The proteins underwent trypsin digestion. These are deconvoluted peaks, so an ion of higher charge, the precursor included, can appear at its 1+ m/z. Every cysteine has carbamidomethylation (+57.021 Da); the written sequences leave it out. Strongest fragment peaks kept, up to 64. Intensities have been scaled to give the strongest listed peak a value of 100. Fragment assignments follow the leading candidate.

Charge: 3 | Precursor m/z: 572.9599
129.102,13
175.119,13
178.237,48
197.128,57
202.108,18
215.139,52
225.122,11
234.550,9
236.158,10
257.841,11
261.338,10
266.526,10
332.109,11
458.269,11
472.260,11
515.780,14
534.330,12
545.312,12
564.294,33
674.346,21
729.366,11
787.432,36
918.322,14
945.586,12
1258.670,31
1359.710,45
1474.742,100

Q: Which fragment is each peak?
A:
mz,ion
1474.74,y12
215.14,a2
1359.71,y11
787.43,y6
1258.67,y10
674.35,y5
515.78,y8^2
175.12,y1
545.31,y4
729.37,y12-NH3^2
458.27,y7^2
332.11,int. DTD
225.12,b2-H2O

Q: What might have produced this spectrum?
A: {"EIDTDIDKLEQEIR": "high"}

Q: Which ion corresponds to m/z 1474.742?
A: m/z 1474.742 is y12: the last 12 residues (DTDIDKLEQEIR), charge 1+.

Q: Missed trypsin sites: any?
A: Count: 1. Location: after K8.